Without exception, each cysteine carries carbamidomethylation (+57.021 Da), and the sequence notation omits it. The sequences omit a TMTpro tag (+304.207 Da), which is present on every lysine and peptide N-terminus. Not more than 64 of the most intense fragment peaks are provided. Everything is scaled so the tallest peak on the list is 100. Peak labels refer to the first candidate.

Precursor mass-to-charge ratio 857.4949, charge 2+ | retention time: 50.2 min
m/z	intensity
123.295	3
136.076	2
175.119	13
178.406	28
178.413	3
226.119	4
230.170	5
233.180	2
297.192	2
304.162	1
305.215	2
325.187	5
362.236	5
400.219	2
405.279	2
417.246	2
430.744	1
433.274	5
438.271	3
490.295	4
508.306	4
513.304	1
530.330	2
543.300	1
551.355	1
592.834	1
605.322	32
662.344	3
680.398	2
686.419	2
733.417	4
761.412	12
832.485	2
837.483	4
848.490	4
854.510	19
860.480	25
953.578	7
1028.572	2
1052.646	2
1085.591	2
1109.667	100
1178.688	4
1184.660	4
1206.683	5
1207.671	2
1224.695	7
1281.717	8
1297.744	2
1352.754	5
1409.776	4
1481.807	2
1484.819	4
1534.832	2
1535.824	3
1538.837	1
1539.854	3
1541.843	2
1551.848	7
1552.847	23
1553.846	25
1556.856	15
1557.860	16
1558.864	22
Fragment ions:
m/z 1109.667: y11
m/z 605.322: b4
m/z 860.480: b7
m/z 854.510: y8
m/z 175.119: y1
m/z 761.412: b6
m/z 1281.717: y13
m/z 953.578: y9
m/z 1224.695: y12
m/z 362.236: b1
m/z 433.274: b2
m/z 1206.683: y12-H2O
m/z 1352.754: y14
m/z 325.187: internal VPAG
m/z 848.490: precursor-H2O(2+)
m/z 226.119: internal PAG
m/z 1184.660: b11
m/z 837.483: y8-NH3
m/z 490.295: b3
m/z 733.417: a6
m/z 662.344: b5
m/z 438.271: internal PAGVI
m/z 1085.591: b10
m/z 405.279: a2
m/z 1207.671: y12-NH3
m/z 305.215: cleaved tag
m/z 1052.646: y10
m/z 686.419: y6
m/z 417.246: y3
m/z 400.219: y3-NH3
m/z 1297.744: b12
m/z 1028.572: b9
m/z 530.330: y4
m/z 832.485: a7
m/z 304.162: y2
m/z 551.355: internal PAGVIL
m/z 513.304: y4-NH3
Sequences that fit:
1. GAGN(+0.98)GVVPAGVILER [secure, 99%]
Modified residues: deamidation on N4 | Elemental formula: C69[13C]7H129N19[15N]2O23 | Theoretical neutral mass: 1712.9746 Da | From protein: Mediator of DNA damage checkpoint protein 1 (MDC1, Q14676) | Species: Homo sapiens | Observed mass: 1712.975 Da

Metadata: Biological source: Homo sapiens. Peptides were generated by digestion with trypsin. Spectra were recorded on Orbitrap Fusion Lumos using HCD fragmentation.